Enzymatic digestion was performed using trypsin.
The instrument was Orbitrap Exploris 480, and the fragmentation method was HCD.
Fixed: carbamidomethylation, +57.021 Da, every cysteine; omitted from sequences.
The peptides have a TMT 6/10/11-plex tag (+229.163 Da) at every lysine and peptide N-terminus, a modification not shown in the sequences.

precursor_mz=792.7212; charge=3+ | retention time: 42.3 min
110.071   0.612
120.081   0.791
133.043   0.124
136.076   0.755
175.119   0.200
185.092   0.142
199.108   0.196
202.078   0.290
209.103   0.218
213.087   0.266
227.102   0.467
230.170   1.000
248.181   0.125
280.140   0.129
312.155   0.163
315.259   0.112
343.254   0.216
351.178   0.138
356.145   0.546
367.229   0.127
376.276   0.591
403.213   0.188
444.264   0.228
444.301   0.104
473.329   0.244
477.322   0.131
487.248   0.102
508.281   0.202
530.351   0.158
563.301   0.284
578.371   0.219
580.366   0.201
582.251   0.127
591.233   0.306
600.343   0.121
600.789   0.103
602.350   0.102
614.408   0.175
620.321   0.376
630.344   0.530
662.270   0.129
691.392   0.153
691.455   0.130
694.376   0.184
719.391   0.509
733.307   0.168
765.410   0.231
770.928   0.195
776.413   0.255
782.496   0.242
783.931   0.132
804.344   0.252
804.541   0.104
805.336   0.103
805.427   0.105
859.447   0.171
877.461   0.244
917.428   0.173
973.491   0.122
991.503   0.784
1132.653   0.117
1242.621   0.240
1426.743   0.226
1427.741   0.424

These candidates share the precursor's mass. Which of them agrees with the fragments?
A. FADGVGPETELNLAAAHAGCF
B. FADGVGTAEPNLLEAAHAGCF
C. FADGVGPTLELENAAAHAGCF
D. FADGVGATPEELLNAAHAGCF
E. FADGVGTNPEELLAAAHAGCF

E. Counting the matched b and y ions gives 9 for A, 8 for B, 8 for C, 7 for D and 11 for E.

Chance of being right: 99%
Annotated peaks: y(5) at 591.233; y(6) at 662.270; y(7) at 733.307; y(8) at 804.344; y(9) at 917.428; b(3) at 563.301; b(4) at 620.321; b(5) at 719.391; b(6) at 776.413; b(7) at 877.461; b(8) at 991.503; b(7)-H2O at 859.447; b(8)-H2O at 973.491; a(5) at 691.392; internal-AAH at 280.140; internal-AAAH at 351.178; internal-PEE at 356.145; H immonium at 110.071; F immonium at 120.081; C(cam) immonium at 133.043; whole tag at 230.170